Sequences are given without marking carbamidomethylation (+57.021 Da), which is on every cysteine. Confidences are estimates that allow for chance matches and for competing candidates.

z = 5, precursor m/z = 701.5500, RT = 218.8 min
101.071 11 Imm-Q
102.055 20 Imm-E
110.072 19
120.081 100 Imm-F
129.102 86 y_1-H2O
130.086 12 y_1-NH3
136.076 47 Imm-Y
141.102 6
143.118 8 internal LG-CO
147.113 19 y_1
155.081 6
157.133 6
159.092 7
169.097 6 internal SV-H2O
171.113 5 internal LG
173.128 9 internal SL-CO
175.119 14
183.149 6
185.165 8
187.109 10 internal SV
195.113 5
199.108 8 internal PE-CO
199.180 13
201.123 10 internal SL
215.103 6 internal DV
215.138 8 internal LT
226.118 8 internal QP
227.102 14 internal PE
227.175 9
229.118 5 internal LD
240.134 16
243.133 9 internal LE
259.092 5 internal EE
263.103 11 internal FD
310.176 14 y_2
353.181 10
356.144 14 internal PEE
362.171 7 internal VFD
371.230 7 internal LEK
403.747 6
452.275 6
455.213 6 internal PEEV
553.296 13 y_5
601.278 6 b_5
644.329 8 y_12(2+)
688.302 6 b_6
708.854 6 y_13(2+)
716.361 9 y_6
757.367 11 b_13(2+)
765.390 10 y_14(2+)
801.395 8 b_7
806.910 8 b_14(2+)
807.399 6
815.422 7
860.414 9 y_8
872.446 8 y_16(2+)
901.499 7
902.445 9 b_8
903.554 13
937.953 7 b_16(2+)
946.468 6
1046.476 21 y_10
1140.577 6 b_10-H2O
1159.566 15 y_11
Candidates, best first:
* KLDEDSLTKQPEEVFDVLEKLGEGSYGSVYK selected as M+1 | 85%
Elemental formula: C156H244N36O55 | Calculated monoisotopic mass: 3501.7403 Da | Explained intensity: 78% | Bonds covered: 18 of 30 | Source protein: Serine/threonine-protein kinase 4 (STK4, Q13043) | Location: 16-46 | Organism: Homo sapiens | Measured neutral mass: 3502.714 Da (M+1 peak)

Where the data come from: This one is from Homo sapiens. Sample conditions: material: peripheral blood mononuclear cells; treatment: untreated control; extract: nuclear proteins; method: Q Exactive LC-MS/MS. Digest: trypsin. Fragmented using HCD.